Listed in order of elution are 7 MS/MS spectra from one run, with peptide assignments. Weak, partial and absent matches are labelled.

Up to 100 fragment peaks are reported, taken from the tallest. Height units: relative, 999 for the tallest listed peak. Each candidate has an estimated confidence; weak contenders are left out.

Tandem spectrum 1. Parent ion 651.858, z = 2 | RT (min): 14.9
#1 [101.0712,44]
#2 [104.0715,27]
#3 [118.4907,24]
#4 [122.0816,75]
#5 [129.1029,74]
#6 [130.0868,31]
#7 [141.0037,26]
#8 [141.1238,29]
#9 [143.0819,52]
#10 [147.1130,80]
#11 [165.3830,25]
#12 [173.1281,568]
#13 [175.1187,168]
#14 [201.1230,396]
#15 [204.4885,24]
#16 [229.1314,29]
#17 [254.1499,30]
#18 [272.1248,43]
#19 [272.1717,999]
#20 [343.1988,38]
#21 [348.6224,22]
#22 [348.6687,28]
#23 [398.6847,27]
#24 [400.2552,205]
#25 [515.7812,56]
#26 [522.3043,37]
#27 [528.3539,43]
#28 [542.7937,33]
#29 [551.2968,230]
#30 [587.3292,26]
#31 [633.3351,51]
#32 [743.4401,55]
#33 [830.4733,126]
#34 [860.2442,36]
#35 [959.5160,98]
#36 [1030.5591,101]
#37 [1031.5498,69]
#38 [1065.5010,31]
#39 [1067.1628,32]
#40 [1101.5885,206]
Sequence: TVAAESNTKPGVK picked at isotope +1 0.99
Mods: none | Protein: BSD domain-containing protein (AXG93_473s1240, A0A176W3N6)
Fragment ions: 147.11 y1 +K, 400.26 y4 +PGV, 528.35 y5 +K, 743.44 y7 +NT, 830.47 y8 +S, 959.52 y9 +E, 1030.56 y10 +A, 515.78 y10 2+, 1101.59 y11 +A, 551.30 y11 2+, 201.12 b2 +TV, 343.20 b4 +AA, 129.10 y1-H2O, 130.09 y1-NH3, 254.15 b3-H2O, 173.13 a2, 143.08 AA internal, 272.12 AAE internal

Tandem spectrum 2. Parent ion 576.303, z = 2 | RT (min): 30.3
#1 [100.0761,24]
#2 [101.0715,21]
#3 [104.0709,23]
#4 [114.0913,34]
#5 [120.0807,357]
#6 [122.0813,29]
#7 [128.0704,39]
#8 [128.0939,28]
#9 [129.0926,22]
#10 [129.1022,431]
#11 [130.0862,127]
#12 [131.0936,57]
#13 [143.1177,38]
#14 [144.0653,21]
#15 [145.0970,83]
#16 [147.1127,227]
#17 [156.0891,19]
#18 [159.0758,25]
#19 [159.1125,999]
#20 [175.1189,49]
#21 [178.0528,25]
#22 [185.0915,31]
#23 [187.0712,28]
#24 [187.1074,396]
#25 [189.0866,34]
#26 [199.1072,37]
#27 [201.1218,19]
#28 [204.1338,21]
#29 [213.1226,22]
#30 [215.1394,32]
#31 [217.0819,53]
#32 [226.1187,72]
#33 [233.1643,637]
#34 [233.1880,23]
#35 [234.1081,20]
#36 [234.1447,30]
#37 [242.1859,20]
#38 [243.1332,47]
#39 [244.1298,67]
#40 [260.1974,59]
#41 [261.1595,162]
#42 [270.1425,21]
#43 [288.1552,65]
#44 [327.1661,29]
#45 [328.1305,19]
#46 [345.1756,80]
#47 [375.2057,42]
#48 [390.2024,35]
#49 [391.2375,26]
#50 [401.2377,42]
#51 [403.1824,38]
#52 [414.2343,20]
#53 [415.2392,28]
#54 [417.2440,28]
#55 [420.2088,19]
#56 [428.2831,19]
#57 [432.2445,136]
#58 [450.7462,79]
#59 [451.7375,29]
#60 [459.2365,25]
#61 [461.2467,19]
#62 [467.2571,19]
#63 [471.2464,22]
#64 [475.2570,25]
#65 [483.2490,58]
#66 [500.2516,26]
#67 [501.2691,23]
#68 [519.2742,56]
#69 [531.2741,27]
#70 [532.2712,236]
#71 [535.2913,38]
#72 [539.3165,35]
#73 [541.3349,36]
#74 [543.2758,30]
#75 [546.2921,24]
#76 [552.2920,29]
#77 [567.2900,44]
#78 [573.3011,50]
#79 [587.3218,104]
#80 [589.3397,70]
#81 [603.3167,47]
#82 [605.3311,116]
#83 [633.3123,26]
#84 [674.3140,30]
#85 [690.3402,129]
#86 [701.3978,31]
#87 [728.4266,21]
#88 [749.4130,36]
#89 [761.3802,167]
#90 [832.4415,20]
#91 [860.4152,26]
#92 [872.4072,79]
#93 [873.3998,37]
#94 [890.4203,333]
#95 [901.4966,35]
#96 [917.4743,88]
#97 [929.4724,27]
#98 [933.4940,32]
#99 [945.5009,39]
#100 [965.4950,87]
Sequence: SVTDKP(+15.99)TM(+15.99)IK 0.45
Fragment ions: 147.11 y1 +K, 260.20 y2 +I, 749.41 y6, 965.50 y8 +TD, 483.25 y8 2+, 187.11 b2 +SV, 288.16 b3 +T, 403.18 b4 +D, 531.27 b5 +K, 129.10 y1-H2O, 130.09 y1-NH3, 242.19 y2-H2O, 390.20 y3-NH3, 603.32 y5-H2O, 901.50 y8-CH4SO, 270.14 b3-H2O, 159.11 a2, 567.29 prec-H2O 2+, 327.17 TDK-H2O internal, 345.18 TDK internal

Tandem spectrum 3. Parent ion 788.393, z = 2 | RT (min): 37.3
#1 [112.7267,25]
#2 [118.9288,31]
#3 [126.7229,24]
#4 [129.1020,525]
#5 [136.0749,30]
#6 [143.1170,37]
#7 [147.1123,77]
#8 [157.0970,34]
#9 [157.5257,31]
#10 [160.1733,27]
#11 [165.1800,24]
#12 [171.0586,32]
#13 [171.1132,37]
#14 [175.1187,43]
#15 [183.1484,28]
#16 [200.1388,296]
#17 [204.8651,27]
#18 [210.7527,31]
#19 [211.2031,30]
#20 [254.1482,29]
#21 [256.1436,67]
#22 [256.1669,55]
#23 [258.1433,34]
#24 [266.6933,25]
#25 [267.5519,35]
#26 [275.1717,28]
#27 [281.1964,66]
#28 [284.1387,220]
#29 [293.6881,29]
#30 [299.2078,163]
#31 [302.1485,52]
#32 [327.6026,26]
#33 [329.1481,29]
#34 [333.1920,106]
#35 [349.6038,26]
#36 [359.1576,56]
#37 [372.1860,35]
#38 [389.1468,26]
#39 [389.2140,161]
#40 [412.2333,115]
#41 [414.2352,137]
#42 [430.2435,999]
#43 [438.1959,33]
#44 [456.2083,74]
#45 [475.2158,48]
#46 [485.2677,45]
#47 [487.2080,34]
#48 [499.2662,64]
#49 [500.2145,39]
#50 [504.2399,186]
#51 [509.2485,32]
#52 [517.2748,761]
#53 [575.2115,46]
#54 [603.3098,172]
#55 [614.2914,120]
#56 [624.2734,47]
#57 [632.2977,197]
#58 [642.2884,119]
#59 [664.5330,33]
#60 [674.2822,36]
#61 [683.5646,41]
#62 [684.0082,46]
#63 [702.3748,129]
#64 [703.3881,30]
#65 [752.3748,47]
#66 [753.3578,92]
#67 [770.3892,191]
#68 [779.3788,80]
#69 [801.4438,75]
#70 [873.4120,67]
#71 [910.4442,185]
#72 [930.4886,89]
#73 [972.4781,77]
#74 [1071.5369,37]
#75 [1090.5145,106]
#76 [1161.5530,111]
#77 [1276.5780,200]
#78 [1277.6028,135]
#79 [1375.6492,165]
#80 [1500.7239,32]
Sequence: AKVDAC(+57.02)EVVVDNQK picked at isotope +1 0.90
Mods: carbamidomethylation on C6 | Protein: V-type proton ATPase subunit E (AXG93_2742s1030, A0A176VF51)
Fragment ions: 147.11 y1 +K, 275.17 y2 +Q, 389.21 y3 +N, 504.24 y4 +D, 603.31 y5 +V, 702.37 y6 +V, 801.44 y7 +V, 930.49 y8 +E, 1090.51 y9 +C(+57.02), 1161.55 y10 +A, 1276.58 y11 +D, 1375.65 y12 +V, 752.37 y13 2+ +K, 200.14 b2 +AK, 299.21 b3 +V, 414.24 b4 +D, 485.27 b5 +A, 873.41 b8 +C(+57.02)EV, 972.48 b9 +V, 1071.54 b10 +V, 129.10 y1-H2O, 258.14 y2-NH3, 372.19 y3-NH3, 487.21 y4-NH3, 281.20 b3-H2O, 779.38 prec-NH3 2+, 389.15 C(+57.02)EV internal

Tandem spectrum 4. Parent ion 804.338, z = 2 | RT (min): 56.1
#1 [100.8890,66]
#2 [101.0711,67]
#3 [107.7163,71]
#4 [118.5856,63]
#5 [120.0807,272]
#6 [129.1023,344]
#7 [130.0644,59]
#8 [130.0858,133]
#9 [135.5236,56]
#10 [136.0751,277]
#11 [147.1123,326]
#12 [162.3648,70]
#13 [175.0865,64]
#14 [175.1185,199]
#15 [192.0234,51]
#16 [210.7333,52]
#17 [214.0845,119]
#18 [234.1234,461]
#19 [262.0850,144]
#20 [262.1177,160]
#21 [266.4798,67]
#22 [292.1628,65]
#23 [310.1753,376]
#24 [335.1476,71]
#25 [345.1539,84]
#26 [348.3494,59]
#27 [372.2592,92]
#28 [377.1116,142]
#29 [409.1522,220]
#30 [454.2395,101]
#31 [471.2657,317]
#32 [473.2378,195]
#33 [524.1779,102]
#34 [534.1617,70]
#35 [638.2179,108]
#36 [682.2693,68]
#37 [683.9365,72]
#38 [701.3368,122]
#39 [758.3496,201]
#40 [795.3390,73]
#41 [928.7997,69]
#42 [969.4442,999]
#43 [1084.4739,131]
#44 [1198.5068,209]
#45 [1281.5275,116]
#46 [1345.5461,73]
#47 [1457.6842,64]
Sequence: NFM(+15.99)NDPNGPMYYK picked at isotope +1 0.99
Mods: oxidation on M3 | Protein: Uncharacterized protein (AXG93_4343s1510, A0A176VVR0)
Fragment ions: 147.11 y1 +K, 310.18 y2 +Y, 473.24 y3 +Y, 701.34 y5 +PM, 758.35 y6 +G, 969.44 y8 +PN, 1084.47 y9 +D, 1198.51 y10 +N, 1345.55 y11 +M(+15.99), 262.12 b2 +NF, 409.15 b3 +M(+15.99), 638.22 b5 +ND, 129.10 y1-H2O, 130.09 y1-NH3, 292.16 y2-H2O, 345.15 b3-CH4SO, 234.12 a2, 262.09 M(+15.99)N internal, 377.11 M(+15.99)ND internal, 524.18 FM(+15.99)ND internal, 120.08 immonium F, 136.08 immonium Y

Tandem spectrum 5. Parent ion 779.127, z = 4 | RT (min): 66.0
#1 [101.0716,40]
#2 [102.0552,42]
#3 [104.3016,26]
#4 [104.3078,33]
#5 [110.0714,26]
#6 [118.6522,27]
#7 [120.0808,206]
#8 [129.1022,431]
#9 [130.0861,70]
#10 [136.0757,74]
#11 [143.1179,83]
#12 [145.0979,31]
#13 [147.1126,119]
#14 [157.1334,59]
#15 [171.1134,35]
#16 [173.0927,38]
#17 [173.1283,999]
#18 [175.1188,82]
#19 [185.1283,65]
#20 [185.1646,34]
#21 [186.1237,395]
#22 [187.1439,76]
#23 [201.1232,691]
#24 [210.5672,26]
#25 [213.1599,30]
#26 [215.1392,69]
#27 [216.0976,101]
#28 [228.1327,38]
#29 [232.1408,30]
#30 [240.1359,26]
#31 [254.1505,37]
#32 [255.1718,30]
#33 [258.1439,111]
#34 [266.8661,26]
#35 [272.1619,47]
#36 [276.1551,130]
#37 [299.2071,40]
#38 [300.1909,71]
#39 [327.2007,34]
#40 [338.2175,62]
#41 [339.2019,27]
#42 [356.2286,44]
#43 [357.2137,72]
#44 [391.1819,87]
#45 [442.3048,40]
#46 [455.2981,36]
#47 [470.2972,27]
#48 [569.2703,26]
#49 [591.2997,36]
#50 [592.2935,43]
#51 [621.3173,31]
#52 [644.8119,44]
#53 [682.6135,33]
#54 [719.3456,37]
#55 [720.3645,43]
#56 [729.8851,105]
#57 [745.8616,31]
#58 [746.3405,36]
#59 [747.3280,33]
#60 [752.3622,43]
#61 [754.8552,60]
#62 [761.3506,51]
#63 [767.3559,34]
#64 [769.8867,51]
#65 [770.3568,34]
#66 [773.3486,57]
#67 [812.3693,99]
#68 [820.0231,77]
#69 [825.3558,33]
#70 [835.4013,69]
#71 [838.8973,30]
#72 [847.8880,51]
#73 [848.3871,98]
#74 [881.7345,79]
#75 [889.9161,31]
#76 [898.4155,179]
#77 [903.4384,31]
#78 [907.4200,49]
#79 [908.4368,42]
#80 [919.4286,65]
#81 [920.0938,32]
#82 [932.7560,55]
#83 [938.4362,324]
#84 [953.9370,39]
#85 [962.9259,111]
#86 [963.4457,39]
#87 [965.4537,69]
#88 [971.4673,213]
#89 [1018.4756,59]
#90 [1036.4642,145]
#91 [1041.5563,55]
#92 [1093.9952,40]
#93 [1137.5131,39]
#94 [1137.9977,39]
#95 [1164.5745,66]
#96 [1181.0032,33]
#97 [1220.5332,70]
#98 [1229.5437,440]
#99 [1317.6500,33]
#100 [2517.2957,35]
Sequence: SLVGLGKPSSDFETADESQKESTQSIDEK picked at isotope +1 0.99
Mods: none | Protein: Uncharacterized protein (AXG93_163s1270, A0A176VCA7)
Fragment ions: 147.11 y1 +K, 276.16 y2 +E, 391.18 y3 +D, 591.30 y5 +SI, 719.35 y6 +Q, 1036.46 y9 +EST, 1164.57 y10 +K, 754.86 y13 2+ +ESQ, 812.37 y14 2+ +D, 847.89 y15 2+ +A, 898.42 y16 2+ +T, 962.93 y17 2+ +E, 1094.00 y19 2+ +DF, 1181.00 y21 2+ +SS, 1229.54 y22 2+ +P, 820.02 y22 3+, 881.73 y24 3+ +GK, 919.43 y25 3+ +L, 938.44 y26 3+ +G, 971.47 y27 3+ +V, 201.12 b2 +SL, 300.19 b3 +V, 357.21 b4 +G, 470.30 b5 +L, 1041.56 b11, 1317.65 b13 +FE, 129.10 y1-H2O, 130.09 y1-NH3, 258.14 y2-H2O, 1018.48 y9-H2O, 745.86 y13-H2O 2+, 746.34 y13-NH3 2+, 953.94 y17-H2O 2+, 1220.53 y22-H2O 2+, 339.20 b4-H2O, 173.13 a2, 442.30 a5, 143.12 GL-CO internal, 145.10 TA-CO internal, 171.11 GL internal, 173.09 TA internal, 185.16 LV-CO internal, 186.12 GK internal, 213.16 LV internal, 216.10 SQ internal, 228.13 GLG internal, 299.21 LGK internal, 327.20 VGLG internal, 356.23 GLGK internal, 101.07 immonium Q, 102.06 immonium E, 120.08 immonium F, 848.39 y15 2+ M+1

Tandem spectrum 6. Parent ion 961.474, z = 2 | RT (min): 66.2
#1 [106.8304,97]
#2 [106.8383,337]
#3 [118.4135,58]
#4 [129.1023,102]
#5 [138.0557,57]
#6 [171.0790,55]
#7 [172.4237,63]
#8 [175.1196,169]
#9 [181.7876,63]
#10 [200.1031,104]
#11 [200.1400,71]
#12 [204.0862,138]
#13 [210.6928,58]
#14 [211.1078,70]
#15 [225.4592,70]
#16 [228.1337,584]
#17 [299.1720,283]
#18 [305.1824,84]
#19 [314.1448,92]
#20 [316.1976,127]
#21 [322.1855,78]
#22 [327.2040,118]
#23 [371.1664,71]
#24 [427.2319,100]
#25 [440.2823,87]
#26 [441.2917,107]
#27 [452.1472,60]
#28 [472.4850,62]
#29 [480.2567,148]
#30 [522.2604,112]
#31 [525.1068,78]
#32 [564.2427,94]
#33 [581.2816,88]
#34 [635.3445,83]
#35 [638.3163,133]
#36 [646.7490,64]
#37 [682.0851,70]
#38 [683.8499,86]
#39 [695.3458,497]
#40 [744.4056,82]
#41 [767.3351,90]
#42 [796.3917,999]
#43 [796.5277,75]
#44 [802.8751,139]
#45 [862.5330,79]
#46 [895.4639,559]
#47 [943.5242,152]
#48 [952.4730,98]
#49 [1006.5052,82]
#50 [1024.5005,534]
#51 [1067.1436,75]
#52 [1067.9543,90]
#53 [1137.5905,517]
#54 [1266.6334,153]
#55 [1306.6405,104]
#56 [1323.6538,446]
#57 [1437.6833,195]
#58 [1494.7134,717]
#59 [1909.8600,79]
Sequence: LNAQGNGELEVTGGTGTFR picked at isotope +1 0.99
Mods: none
Fragment ions: 175.12 y1 +R, 322.19 y2 +F, 480.26 y4 +GT, 638.32 y6 +GT, 695.35 y7 +G, 796.39 y8 +T, 895.46 y9 +V, 1024.50 y10 +E, 1137.59 y11 +L, 1266.63 y12 +E, 1323.65 y13 +G, 1437.68 y14 +N, 1494.71 y15 +G, 228.13 b2 +LN, 299.17 b3 +A, 427.23 b4 +Q, 1006.51 y10-H2O, 1306.64 y13-NH3, 802.88 y16-H2O 2+, 211.11 b2-NH3, 767.34 b8-NH3, 200.14 a2, 952.47 prec-NH3 2+, 200.10 AQ internal, 314.14 NAQ internal, 371.17 NAQG internal

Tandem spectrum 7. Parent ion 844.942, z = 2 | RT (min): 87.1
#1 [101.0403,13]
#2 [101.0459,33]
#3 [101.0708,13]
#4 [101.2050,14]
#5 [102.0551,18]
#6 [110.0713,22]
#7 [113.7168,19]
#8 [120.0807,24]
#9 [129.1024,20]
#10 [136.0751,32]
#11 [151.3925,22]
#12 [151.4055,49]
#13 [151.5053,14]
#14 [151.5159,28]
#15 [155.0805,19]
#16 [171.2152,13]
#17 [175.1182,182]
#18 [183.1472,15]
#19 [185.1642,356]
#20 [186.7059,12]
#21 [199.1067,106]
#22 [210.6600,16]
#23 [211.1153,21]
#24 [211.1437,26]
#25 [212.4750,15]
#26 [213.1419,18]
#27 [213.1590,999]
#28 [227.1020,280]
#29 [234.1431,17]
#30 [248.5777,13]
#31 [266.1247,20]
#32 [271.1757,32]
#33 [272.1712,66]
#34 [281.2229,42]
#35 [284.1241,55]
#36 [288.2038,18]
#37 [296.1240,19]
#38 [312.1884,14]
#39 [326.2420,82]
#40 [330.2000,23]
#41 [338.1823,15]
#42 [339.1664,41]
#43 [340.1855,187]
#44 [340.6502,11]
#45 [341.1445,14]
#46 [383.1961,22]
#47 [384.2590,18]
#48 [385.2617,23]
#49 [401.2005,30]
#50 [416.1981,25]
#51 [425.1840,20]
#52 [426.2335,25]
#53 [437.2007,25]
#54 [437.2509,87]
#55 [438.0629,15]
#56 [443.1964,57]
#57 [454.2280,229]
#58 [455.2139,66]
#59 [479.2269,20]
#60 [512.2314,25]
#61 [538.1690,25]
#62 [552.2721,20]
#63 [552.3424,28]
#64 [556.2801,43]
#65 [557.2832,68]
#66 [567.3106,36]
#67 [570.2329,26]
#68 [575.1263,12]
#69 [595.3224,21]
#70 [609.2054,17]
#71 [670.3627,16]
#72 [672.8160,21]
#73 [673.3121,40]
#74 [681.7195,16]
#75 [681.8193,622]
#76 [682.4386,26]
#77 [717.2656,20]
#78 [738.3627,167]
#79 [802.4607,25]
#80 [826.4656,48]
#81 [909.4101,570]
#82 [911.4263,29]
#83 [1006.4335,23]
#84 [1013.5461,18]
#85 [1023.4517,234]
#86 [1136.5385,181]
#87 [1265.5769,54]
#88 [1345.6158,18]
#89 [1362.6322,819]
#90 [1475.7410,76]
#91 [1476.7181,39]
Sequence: IVIPELNPEMDVYR picked at isotope +1 0.99
Mods: none
Fragment ions: 175.12 y1 +R, 338.18 y2 +Y, 437.25 y3 +V, 552.27 y4 +D, 909.41 y7 +PEM, 455.21 y7 2+, 1023.45 y8 +N, 512.23 y8 2+, 1136.54 y9 +L, 1265.58 y10 +E, 1362.63 y11 +P, 681.82 y11 2+, 738.36 y12 2+ +I, 213.16 b2 +IV, 326.24 b3 +I, 552.34 b5 +PE, 1006.43 y8-NH3, 1345.62 y11-NH3, 672.82 y11-H2O 2+, 673.31 y11-NH3 2+, 185.16 a2, 183.15 IP-CO internal, 199.11 PE-CO internal, 211.14 IP internal, 227.10 PE internal, 340.19 IPE internal, 341.14 NPE internal, 454.23 PELN internal, 102.06 immonium E, 136.08 immonium Y

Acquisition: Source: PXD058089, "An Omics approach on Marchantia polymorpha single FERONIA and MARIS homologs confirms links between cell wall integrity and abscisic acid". Sample origin: Marchantia polymorpha. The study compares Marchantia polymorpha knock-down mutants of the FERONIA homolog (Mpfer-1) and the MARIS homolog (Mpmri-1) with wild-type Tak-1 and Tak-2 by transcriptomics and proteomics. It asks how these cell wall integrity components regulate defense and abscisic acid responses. The enzyme used for digestion was trypsin. For these measurements the instrument was Q Exactive Plus and fragmentation was done by HCD.